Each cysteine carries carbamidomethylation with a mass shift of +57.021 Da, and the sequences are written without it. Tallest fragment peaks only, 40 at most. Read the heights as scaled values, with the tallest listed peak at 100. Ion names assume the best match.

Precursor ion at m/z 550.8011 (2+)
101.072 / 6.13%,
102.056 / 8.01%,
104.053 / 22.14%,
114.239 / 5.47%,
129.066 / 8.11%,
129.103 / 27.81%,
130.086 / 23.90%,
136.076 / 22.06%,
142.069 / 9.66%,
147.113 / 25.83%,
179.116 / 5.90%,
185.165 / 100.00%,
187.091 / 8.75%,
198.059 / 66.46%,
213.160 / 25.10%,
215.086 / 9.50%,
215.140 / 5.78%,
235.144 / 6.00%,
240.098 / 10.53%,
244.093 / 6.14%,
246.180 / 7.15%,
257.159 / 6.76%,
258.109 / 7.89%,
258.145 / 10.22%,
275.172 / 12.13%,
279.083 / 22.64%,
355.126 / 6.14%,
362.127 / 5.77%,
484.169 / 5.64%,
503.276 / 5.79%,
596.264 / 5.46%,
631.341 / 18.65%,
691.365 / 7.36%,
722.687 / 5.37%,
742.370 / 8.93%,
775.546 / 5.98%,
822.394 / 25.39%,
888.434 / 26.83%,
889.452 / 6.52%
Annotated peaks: y1 147.113, y2 275.172, y5 631.341, b2 213.160, y1-H2O 129.103, y1-NH3 130.086, y2-H2O 257.159, y2-NH3 258.145, y6-NH3 742.370, a2 185.165, internal-EQ-H2O 240.098, internal-EN 244.093, internal-EQ 258.109, imm(Q) 101.072, imm(E) 102.056
Rank 1: VLEQENLQK, firm, 99%
PTMs: none
Chemical formula: C47H81N13O17
Calculated monoisotopic mass: 1099.5873 Da
Mass error: +0.3 ppm
Explained intensity: 49%
Bonds covered: 4 of 8
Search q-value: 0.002
Protein match: Tropomyosin (tpm, V5ILA3)

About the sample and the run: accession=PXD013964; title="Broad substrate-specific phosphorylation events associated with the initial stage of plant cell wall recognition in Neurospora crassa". Biological source: Neurospora crassa. Sample conditions: strain: FGSC 2489; genotype: wild type; medium: Vogel's salts, pre-grown on 2% sucrose; treatment: D-galacturonic acid + L-rhamnose; dose: 1 mM each; time: 2 minute. The proteins underwent trypsin digestion. Analysis was carried out on Q Exactive.